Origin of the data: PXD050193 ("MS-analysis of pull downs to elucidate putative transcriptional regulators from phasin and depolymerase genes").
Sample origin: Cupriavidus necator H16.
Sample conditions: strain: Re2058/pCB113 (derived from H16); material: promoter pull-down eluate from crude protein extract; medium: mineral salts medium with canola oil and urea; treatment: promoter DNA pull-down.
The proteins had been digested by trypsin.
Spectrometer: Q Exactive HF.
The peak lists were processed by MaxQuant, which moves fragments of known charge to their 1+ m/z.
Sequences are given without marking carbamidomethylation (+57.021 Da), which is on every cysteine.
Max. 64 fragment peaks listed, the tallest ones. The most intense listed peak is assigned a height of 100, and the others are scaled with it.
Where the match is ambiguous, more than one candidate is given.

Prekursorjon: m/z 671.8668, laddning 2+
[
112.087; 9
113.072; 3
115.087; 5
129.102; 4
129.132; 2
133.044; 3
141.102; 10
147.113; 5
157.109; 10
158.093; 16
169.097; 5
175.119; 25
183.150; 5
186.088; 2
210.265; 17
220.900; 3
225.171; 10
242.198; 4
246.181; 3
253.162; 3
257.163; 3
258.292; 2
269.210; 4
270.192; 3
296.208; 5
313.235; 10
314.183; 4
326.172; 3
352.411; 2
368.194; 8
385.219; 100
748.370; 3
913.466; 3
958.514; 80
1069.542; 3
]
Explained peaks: b3 at 385.219, y9 at 958.514, y1 at 175.119, y1-NH3 at 158.093, y1-H2O at 157.109, immonium R-NH3 at 112.087, b3-NH3 at 368.194, y3-NH3 at 314.183, a2 at 242.198, immonium C(cam) at 133.044, internal IDP at 326.172, b10 at 1069.542, y2-NH3 at 257.163, y7 at 748.370, b8 at 913.466, b2-NH3 at 253.162, b2 at 270.192
Best candidate: RIDPIGTCVGVR
Chance of being right: 0.99
Lower-ranked matches: none found
Modifications: only the fixed ones | Elemental formula: C56H99N19O17S | Precursor mass error: +0.3 ppm | Matched intensity: 74% | Bonds covered: 6 of 11 | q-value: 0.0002 | Source protein: Transcription termination/antitermination protein NusA (nusA, Q0K9B8) | Taxon: Cupriavidus necator | Precursor neutral mass: 1341.719 Da | Residues whose order the peaks leave open: R1-I2, P4-I5, G6-C8, V9-G10